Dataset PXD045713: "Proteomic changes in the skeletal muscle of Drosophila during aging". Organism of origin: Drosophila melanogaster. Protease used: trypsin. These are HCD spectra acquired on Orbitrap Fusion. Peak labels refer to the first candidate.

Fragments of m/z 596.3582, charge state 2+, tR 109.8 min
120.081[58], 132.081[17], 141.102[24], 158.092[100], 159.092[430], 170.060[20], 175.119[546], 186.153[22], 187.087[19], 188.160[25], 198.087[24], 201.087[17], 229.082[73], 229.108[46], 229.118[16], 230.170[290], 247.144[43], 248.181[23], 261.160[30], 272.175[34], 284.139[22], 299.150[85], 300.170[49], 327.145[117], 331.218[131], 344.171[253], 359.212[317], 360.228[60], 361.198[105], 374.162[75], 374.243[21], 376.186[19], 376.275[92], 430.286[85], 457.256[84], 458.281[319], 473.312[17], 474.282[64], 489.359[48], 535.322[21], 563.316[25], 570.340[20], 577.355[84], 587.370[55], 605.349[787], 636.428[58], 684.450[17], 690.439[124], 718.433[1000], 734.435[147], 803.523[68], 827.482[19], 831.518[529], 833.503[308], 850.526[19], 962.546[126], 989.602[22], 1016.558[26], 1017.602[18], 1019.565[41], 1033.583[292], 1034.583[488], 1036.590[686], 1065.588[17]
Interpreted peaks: b4 at 718.433, b3 at 605.349, y1 at 175.119, b5 at 831.518, immonium W at 159.092, b2 at 458.281, b1 at 359.212, y6 at 833.503, cleaved tag at 230.170, y2-NH3 at 344.171, y5 at 734.435, a1 at 331.218, a4 at 690.439, y2 at 361.198, y1-NH3 at 158.092, a2 at 430.286, a3 at 577.355, y3-NH3 at 457.256, a5 at 803.523, y3 at 474.282, int(VFL) at 360.228, immonium F at 120.081, y4 at 587.370, int(LW) at 300.170, int(VF) at 247.144, int(LW-CO) at 272.175, int(FL) at 261.160, a6 at 989.602, int(FLL) at 374.243, y4-NH3 at 570.340, b6 at 1017.602, int(VFLL) at 473.312
Putative peptide: (tmt)-EVFLLWR
Match probability: 99%
Lower-ranked matches: nothing close
Modifications: a TMT 6/10/11-plex tag on the N-terminus; Formula: C56[13C]4H91N12[15N]O12; Monoisotopic mass: 1190.7015 Da; Bonds covered: 6 of 6; Protein's organism: Drosophila melanogaster; Observed mass: 1190.702 Da